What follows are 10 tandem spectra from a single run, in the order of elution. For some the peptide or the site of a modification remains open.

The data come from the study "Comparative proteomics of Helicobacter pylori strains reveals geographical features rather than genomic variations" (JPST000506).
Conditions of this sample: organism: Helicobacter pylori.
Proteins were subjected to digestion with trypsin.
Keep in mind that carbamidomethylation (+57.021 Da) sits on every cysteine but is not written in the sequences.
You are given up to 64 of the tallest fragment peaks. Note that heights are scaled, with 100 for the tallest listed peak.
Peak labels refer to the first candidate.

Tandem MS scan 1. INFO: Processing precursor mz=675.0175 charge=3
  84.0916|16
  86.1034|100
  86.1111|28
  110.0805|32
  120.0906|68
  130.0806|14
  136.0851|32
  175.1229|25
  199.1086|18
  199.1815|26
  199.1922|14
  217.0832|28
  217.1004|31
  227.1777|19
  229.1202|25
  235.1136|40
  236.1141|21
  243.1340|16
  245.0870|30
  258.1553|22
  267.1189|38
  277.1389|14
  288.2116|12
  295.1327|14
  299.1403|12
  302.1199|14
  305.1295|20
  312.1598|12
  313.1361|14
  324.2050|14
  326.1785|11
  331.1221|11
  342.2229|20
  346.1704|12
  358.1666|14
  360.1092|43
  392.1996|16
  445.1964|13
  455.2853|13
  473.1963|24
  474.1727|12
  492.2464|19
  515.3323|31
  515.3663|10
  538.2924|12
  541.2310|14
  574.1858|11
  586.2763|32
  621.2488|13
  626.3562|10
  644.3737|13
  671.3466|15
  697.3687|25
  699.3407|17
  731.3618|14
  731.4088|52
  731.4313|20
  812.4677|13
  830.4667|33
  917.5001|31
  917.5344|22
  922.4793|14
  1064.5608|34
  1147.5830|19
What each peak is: 199.1815 a(2) | 227.1777 b(2) | 515.3323 y(4) | 586.2763 b(5) | 626.3562 y(5)-18 | 644.3737 y(5) | 731.4088 y(6) | 812.4677 y(7)-18 | 830.4667 y(7) | 917.5001 y(8) | 1064.5608 y(9)
ID: ILDEDLIM(ox)FSVSENLIR
Estimated confidence: confident

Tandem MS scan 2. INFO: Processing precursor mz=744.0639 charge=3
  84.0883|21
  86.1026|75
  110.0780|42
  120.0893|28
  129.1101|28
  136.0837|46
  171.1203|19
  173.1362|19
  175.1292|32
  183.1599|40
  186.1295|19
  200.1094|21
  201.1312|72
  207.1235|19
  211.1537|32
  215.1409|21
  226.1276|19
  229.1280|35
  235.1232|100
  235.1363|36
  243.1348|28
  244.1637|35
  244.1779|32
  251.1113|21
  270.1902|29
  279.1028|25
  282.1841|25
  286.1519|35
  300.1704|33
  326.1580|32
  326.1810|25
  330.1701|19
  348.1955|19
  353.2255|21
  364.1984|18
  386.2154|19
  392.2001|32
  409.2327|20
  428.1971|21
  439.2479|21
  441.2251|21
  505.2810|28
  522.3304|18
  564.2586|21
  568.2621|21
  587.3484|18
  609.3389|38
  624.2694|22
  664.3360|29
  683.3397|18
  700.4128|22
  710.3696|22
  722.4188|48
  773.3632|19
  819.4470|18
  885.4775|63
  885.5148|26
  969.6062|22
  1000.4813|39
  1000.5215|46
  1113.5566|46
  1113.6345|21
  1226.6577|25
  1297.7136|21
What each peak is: 207.1235 a(2) | 229.1280 y(2)-17 | 235.1232 b(2) | 392.2001 y(3)-17 | 505.2810 y(4)-17 | 609.3389 y(5) | 722.4188 y(6) | 885.4775 y(7) | 1000.5215 y(8) | 1226.6577 y(10) | 1297.7136 y(11)
ID: HPTSGKDPLALIDYISLYAR
Estimated confidence: fairly confident

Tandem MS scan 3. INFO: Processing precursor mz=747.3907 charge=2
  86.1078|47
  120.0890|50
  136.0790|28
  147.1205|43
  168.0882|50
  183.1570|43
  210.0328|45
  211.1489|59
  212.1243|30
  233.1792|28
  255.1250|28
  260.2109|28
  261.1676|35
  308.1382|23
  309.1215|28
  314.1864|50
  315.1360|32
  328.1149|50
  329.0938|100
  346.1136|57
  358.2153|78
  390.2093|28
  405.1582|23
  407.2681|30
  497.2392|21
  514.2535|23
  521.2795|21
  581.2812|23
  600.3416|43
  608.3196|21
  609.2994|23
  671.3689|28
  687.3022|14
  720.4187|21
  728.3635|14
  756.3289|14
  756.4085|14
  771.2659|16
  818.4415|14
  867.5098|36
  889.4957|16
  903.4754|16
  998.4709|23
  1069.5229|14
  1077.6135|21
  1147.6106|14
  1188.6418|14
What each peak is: 329.0938 b(3)-17 | 346.1136 b(3) | 407.2681 y(3) | 671.3689 internal-PLFLEA | 720.4187 y(6) | 756.3289 b(7)-18 | 867.5098 y(7) | 998.4709 b(9)-18 | 1069.5229 b(10)-18 | 1077.6135 y(9)
ID: QGCAPLFLEAFIK
Estimated confidence: fairly confident

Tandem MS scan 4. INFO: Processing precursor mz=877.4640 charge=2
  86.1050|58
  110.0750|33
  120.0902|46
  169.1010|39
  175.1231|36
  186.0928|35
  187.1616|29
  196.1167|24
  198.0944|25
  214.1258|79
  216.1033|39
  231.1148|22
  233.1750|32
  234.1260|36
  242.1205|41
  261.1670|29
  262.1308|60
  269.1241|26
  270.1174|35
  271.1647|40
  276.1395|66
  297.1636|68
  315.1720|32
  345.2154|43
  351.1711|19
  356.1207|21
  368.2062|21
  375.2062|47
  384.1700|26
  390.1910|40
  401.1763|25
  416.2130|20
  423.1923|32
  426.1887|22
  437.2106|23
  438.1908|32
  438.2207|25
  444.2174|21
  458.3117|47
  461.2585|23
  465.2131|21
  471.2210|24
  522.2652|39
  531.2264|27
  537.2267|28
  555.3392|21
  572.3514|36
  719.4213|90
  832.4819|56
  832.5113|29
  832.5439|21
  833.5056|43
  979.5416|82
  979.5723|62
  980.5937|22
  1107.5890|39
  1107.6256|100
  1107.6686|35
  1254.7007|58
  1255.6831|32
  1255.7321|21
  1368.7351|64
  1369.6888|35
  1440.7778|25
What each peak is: 315.1720 b(3) | 375.2062 internal-LFN | 401.1763 internal-NTAN | 458.3117 y(4) | 572.3514 y(5) | 719.4213 y(6) | 832.5113 y(7) | 979.5723 y(8) | 1107.6256 y(9) | 1254.7007 y(10) | 1368.7351 y(11)
ID: VNTANFQFLFNLGLR
Estimated confidence: fairly confident
Other possibilities: VNATNFQFLFNLGLR, doubtful

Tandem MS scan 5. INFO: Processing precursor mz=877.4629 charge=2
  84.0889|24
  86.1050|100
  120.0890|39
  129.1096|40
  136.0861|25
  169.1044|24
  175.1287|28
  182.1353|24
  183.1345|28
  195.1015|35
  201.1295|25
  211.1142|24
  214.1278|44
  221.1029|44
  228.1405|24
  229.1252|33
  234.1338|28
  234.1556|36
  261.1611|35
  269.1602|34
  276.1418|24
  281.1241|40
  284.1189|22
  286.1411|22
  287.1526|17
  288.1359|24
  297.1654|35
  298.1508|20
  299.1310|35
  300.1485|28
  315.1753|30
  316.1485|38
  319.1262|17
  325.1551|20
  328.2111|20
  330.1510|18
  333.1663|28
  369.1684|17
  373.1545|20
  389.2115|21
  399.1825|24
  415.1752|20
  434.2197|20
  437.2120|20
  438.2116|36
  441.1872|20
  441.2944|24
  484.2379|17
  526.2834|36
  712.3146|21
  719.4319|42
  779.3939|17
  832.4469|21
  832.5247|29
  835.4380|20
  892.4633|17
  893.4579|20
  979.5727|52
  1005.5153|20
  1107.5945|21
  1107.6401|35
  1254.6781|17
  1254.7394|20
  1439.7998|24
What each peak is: 441.2944 y(4)-17 | 719.4319 y(6) | 832.5247 y(7) | 979.5727 y(8) | 1107.6401 y(9) | 1254.6781 y(10) | 1439.7998 y(12)
ID: VNTANFQFLFNLGLR
Estimated confidence: leaning

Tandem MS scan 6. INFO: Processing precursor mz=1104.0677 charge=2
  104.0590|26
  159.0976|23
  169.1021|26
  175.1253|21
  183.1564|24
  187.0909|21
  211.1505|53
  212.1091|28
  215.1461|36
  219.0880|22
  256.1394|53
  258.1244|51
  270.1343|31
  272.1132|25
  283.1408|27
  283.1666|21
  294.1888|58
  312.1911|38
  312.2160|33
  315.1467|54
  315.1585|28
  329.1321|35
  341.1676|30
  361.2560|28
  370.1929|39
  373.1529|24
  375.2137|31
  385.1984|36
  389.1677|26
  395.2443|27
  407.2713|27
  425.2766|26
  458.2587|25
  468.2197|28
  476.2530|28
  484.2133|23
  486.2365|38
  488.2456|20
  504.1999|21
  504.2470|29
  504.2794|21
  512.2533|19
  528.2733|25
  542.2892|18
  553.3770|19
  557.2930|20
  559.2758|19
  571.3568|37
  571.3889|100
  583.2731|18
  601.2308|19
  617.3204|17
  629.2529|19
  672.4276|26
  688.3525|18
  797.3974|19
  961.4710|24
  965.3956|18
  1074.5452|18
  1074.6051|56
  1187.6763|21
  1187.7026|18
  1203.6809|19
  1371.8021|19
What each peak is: 258.1244 b(2) | 315.1467 b(3) | 553.3770 y(5)-18 | 571.3889 y(5) | 672.4276 y(6) | 1074.6051 y(10) | 1187.7026 y(11) | 1371.8021 y(13)
ID: WAGMMSATLALPASFTPLTLK
Estimated confidence: fairly confident

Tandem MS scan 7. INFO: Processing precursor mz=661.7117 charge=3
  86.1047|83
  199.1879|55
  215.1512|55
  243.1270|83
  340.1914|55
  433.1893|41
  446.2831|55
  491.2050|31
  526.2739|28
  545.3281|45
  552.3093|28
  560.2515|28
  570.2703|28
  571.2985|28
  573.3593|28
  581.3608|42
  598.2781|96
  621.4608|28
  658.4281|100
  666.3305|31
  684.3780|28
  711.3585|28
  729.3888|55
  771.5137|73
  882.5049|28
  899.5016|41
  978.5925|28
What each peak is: 340.1914 b(3) | 545.3281 y(5) | 598.2781 b(5)-18 | 711.3585 b(6)-18 | 729.3888 b(6) | 899.5016 b(8)
ID: EPLEFIIGANQIIVGLEK
Estimated confidence: tentative

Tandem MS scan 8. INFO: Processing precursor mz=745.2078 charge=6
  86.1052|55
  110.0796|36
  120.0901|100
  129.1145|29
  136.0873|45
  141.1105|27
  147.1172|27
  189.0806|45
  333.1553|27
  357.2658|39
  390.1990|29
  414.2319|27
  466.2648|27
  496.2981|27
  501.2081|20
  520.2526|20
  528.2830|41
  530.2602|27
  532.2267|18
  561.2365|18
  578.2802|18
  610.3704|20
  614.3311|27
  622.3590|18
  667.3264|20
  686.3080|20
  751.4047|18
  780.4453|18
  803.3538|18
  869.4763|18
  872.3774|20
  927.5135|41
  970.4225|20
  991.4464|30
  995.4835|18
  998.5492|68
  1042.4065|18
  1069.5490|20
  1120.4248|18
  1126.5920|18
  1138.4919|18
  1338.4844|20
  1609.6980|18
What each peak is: 129.1145 imm. R | 496.2981 b(4) | 780.4453 b(7) | 927.5135 b(8) | 995.4835 y(16)-17^2+ | 998.5492 b(9)
ID: IPVWVANFALANYGSGALMGVPACDERDFEFANLYHIPIK
Estimated confidence: tentative

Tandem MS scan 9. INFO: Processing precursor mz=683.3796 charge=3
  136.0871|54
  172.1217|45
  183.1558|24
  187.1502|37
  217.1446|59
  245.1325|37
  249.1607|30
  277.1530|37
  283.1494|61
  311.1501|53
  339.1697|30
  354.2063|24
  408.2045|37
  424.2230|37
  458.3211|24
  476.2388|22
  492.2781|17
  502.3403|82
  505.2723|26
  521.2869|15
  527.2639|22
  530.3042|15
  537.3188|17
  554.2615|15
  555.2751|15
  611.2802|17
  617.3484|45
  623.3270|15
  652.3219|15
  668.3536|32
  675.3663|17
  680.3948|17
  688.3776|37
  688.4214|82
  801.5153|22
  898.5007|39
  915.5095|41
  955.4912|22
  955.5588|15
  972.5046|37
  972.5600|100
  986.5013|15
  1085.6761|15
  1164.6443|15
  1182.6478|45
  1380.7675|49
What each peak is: 245.1325 b(2) | 408.2045 b(3) | 424.2230 internal-LYF | 502.3403 y(4) | 555.2751 b(4) | 668.3536 b(5) | 898.5007 y(8)-17 | 915.5095 y(8) | 972.5600 y(9) | 1380.7675 y(13)
ID: MLYFLPTPIGNLADITLR
Estimated confidence: fairly confident

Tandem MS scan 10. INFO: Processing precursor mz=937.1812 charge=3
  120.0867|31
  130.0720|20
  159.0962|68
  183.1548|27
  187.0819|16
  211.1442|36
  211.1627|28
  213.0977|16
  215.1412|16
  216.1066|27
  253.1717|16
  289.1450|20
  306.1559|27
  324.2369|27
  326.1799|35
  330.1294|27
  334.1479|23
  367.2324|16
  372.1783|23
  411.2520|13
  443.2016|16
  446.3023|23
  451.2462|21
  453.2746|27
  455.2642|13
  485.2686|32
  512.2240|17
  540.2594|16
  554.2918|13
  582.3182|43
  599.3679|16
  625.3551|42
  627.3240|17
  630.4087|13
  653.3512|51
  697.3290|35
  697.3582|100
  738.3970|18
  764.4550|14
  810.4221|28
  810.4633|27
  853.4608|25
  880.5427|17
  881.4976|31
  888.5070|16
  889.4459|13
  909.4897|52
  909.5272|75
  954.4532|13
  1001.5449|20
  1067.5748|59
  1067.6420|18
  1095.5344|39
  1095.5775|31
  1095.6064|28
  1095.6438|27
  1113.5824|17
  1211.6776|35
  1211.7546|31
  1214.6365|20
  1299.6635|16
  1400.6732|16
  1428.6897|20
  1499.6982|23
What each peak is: 215.1412 y(4)-17^2+ | 446.3023 y(4) | 455.2642 b(8)^2+ | 630.4087 y(6) | 697.3582 b(6) | 810.4633 b(7) | 888.5070 y(8) | 909.5272 b(8) | 1095.6064 b(9) | 1211.7546 y(11) | 1299.6635 b(11)
ID: SQLRPDIVWFGEAVPLLEEAISLVK
Estimated confidence: fairly confident